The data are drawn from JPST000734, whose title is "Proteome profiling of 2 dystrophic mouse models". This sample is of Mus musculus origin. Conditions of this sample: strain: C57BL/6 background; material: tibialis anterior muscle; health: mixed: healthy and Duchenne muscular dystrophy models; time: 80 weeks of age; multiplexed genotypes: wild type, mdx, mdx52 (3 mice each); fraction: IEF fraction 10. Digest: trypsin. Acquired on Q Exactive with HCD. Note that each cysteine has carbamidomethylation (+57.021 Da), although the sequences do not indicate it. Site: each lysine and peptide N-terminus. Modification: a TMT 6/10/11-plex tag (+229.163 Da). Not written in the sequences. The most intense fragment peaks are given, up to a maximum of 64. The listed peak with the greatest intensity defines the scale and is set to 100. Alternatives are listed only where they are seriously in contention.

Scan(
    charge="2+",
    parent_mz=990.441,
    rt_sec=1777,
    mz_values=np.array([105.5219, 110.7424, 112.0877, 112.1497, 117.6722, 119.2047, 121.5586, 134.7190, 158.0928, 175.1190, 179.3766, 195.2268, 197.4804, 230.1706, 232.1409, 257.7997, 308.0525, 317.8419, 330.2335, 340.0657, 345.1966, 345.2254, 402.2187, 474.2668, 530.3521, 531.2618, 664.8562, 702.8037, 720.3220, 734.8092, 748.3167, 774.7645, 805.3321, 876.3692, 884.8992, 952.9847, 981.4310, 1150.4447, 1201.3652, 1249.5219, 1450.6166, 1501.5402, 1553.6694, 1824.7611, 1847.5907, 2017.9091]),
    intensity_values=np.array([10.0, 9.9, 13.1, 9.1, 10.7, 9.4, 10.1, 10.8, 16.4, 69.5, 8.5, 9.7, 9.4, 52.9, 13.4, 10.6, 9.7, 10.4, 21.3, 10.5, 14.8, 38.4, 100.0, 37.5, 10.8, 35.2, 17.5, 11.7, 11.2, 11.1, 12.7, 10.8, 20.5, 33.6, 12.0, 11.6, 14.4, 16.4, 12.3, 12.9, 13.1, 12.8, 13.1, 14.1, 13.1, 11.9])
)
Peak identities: {"402.2187": "b2", "175.1190": "y1", "230.1706": "tag ion", "345.2254": "y3", "474.2668": "y4", "531.2618": "b3", "876.3692": "b7", "805.3321": "b6", "1150.4447": "b10", "158.0928": "y1-NH3", "981.4310": "parent-H2O++", "232.1409": "y2", "112.0877": "immonium R-NH3", "1249.5219": "b11", "748.3167": "b5", "720.3220": "a5"}
Putative peptide: GDEGCGACGGVQEELGR
Probability: 0.99
Mods: only the fixed ones
Elemental formula: C74[13C]4H127N24[15N]O31S2
Calculated mass: 1978.8676 Da
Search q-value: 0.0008
Order taken from the database: G1-D2, G4-C5, C8-G10, Q12-E13